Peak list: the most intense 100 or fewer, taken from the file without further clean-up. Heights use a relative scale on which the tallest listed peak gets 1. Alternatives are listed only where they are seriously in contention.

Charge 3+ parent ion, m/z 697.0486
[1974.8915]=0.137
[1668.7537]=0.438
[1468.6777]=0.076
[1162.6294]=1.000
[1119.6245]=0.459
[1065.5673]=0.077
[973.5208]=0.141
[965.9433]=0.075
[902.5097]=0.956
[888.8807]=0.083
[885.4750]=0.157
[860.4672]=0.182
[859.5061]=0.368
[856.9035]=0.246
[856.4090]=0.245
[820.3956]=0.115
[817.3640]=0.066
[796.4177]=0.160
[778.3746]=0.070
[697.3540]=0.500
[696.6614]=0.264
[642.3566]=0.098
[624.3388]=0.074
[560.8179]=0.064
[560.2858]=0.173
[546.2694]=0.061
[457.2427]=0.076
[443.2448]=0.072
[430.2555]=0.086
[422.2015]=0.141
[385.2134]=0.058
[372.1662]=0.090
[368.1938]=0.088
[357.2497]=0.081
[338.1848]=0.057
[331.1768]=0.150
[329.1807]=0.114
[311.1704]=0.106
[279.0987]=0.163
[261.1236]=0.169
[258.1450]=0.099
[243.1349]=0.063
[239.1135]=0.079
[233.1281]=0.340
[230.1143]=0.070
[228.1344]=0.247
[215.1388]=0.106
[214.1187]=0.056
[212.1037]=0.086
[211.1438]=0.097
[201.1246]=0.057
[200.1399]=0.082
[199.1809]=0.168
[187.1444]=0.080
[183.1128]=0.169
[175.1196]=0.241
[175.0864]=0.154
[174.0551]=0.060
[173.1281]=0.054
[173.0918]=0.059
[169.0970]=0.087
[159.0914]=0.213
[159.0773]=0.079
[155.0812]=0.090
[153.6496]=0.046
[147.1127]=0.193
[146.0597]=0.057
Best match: AAIETGVATLPYPK[+43.0058]NYPLK
Est. probability: 40%
Matched peaks: 147.1127: y1 | 228.1344: internal GVA | 258.1450: internal TGV | 329.1807: internal TGVA | 357.2497: y3 | 385.2134: b4 | 443.2448: y7-NH3 2+ | 546.2694: internal YPK[+43.0058]N | 624.3388: b7-H2O | 642.3566: b7 | 796.4177: b9-H2O | 885.4750: y7-NH3 | 902.5097: y7 | 1065.5673: y8 | 1162.6294: y9

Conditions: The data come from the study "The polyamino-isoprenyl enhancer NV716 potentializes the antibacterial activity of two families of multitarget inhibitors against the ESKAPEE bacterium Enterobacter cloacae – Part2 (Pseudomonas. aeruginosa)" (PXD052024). organism=Pseudomonas aeruginosa BWHPSA046. Sample conditions: strain: PAO1; material: total cell lysate; extract: streptavidin enrichment of desthiobiotin-clicked proteins. The proteins underwent trypsin digestion. Run on Q Exactive Plus. These are deconvoluted peaks, so an ion of higher charge, the precursor included, can appear at its 1+ m/z.